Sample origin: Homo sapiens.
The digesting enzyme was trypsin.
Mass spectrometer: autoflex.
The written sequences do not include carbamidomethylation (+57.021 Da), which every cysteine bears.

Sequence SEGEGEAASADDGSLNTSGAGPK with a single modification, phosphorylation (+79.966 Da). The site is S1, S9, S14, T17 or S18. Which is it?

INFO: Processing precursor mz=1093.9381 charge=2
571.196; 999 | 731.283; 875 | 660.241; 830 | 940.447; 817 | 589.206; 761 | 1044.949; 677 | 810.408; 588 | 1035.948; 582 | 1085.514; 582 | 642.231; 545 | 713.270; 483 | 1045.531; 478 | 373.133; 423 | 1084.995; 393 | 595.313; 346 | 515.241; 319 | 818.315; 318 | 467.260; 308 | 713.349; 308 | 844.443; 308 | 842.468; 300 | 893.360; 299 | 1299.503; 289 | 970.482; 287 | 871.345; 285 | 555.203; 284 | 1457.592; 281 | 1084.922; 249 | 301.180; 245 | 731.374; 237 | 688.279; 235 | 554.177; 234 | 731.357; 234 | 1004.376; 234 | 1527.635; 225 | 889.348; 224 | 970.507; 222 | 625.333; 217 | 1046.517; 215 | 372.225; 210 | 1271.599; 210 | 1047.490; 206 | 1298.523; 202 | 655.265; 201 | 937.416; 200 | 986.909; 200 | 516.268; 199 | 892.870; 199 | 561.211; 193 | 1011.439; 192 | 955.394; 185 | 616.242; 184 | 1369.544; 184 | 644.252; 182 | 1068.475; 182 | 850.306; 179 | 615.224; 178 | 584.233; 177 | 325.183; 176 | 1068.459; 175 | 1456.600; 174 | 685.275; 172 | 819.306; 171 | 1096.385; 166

Putting the modification on S14 matches y8 at 731.374 and y9 at 844.443; putting it on T17 does not. ion(s): y6 at 516.268, y8 at 731.374 and y9 at 844.443 | fits: S14 | does not fit: S18. The modification must be on S14, not on S9, to fit b9 at 818.315, b10 at 889.348 and b11 at 1004.376. S14 is the modified position, so the peptide reads SEGEGEAASADDGS(+79.97)LNTSGAGPK.

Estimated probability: 85%
Other candidates: SEGEGEAASADDGSLNT(+79.97)SGAGPK (10%)
Matched peaks (best match):
372.23 → y4
373.13 → internal EGEG
516.27 → y6
561.21 → a6
571.20 → b6-H2O
589.21 → b6
642.23 → b7-H2O
660.24 → b7
685.28 → y14²⁺
713.27 → b8-H2O
713.35 → y8-H2O
731.28 → b8
731.37 → y8
818.32 → b9
844.44 → y9
871.35 → b10-H2O
889.35 → b10
892.87 → y19²⁺
970.51 → y11-H3PO4
1004.38 → b11
1011.44 → y10
1044.95 → precursor-H3PO4²⁺
1068.48 → y11
1084.92 → precursor-H2O²⁺
1085.51 → y12-H3PO4
1271.60 → y14-H3PO4
1298.52 → y13
1369.54 → y14
1456.60 → y15
1457.59 → y15+i
1527.64 → y16